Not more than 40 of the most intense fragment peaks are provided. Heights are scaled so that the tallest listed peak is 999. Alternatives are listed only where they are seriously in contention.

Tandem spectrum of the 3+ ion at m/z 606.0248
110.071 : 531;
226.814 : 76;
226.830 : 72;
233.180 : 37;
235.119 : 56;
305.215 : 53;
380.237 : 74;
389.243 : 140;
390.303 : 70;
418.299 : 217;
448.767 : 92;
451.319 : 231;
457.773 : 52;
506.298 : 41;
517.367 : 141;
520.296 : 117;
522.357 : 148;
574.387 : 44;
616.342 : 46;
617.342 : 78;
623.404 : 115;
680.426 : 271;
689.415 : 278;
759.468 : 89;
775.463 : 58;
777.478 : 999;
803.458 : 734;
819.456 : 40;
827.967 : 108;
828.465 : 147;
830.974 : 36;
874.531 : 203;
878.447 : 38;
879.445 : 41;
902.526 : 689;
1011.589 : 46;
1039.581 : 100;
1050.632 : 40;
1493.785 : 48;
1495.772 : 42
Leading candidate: (tmtpro)-IVGN(deam)NVHPGTAK(tmtpro) - very likely, 95%
Monoisotopic mass: 1815.0500 Da | Precursor error: +1.4 ppm | Explained intensity: 86% | Backbone bonds with an ion: 11 of 11 | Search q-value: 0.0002 | Precursor neutral mass: 1815.053 Da | Residues the ladder does not order: none
Marked peaks: [(777.478, "y5+"), (803.458, "b5+"), (902.526, "b6+"), (110.071, "H immonium"), (689.415, "b4+"), (680.426, "y4+"), (451.319, "y1+"), (418.299, "b1+"), (874.531, "a6+"), (522.357, "y2+"), (517.367, "b2+"), (389.243, "y5++"), (520.296, "b7++"), (623.404, "y3+"), (1039.581, "b7+"), (448.767, "y6-H2O++"), (759.468, "y5-H2O+"), (380.237, "y5-H2O++"), (390.303, "a1+"), (775.463, "a5+"), (235.119, "internal-HP"), (305.215, "cleaved tag"), (457.773, "y6++"), (1011.589, "a7+"), (574.387, "b3+")]

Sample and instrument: Protease used: trypsin. These spectra were measured on Orbitrap Fusion Lumos.